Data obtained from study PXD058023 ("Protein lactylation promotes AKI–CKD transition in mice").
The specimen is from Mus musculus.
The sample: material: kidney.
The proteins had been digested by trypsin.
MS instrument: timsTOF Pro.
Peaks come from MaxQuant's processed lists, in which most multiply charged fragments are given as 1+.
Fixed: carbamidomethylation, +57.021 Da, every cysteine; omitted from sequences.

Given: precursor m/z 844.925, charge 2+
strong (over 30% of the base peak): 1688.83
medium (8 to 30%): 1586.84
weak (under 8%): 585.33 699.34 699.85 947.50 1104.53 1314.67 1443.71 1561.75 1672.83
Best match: KYPYW(kyn)PHQPIENL (prob. 35%); alternatively something else (prob. 65%)
Fragment assignments:
b11: 1443.71
y5: 585.33
b10: 1314.67
y8: 947.50
b8: 1104.53